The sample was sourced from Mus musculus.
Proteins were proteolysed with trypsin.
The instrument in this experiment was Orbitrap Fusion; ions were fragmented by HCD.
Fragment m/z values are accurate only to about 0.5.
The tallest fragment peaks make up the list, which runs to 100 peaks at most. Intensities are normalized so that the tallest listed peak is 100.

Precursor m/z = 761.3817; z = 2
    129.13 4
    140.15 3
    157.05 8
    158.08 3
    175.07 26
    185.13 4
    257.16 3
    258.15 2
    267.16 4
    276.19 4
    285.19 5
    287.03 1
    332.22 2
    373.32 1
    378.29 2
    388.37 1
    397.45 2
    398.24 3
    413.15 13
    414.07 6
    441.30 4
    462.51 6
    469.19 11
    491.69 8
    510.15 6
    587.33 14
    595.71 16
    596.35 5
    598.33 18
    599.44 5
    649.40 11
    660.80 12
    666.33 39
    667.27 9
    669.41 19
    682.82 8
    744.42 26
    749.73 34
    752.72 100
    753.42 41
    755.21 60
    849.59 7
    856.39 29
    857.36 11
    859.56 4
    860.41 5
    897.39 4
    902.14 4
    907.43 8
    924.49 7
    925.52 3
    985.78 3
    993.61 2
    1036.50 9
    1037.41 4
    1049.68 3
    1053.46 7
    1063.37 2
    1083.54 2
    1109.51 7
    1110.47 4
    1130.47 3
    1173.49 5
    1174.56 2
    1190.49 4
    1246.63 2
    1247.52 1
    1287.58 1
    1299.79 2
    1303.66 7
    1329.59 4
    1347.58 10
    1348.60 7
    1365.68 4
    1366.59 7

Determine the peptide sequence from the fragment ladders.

Precursor neutral mass is 1520.749 Da (m/z 761.3817, charge state 2+).

y series, reading in from the C-terminus, initial value water plus a proton (19.018):
y1 175.07: +156.05 = R
y2 276.19: +101.12 = T
y3 413.15: +136.96 = H
y5 666.33: +253.18 = tentatively P + R, order unknown
y7 924.49: +258.16 = a gap consistent with E + E
y8 1053.46: +128.97 = E
y9 1190.49: +137.03 = H
From the final y ion to the whole peptide (MH+): 331.27 = residues not identified by this step

b ions, from the N-terminus, starting at a proton (1.007):
b2 185.13: +184.12 = tentatively A + L/I, or P + S, order unknown
b3 332.22: +147.09 = F
b4 469.19: +136.97 = H
b5 598.33: +129.14 = E
b7 856.39: +258.06 = a gap consistent with E + E
b9 1109.51: +253.12 = tentatively P + R, order unknown
b10 1246.63: +137.12 = H
b11 1347.58: +100.95 = T
Last b ion to MH+ minus water: 156.17 = R

The steps fix [184.12 Da]FHE[258.06 Da][253.12 Da]HTR, where a mass stands for residues that they leave open.

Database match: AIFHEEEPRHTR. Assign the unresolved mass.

- AI: calculated 184.121, observed 184.12
- EE: calculated 258.085, observed 258.06
- PR: calculated 253.154, observed 253.12
Peptide mass: 1520.748 Da (calculated).

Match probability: 0.99
Peak labels:
y(1) 175.07
b(2) 185.13
y(2) 276.19
b(3) 332.22
y(6)(2+) 398.24
y(3) 413.15
a(4) 441.30
b(4) 469.19
y(9)(2+) 595.71
b(5) 598.33
b(5)+i 599.44
y(5)-NH3 649.40
y(10)-H2O(2+) or y(10)-NH3(2+) 660.80
y(5) 666.33
y(5)+i 667.27
y(10)(2+) 669.41
precursor-H2O(2+) 752.72
b(7) 856.39
b(7)+i 857.36
y(7)-NH3 907.43
y(7) 924.49
y(7)+i 925.52
y(8)-NH3 1036.50
y(8)-NH3+i 1037.41
y(8) 1053.46
b(9) 1109.51
b(9)+i 1110.47
y(9)-NH3 1173.49
y(9)-NH3+i 1174.56
y(9) 1190.49
b(10) 1246.63
b(10)+i 1247.52
b(11)-H2O 1329.59
b(11) 1347.58
b(11)+i 1348.60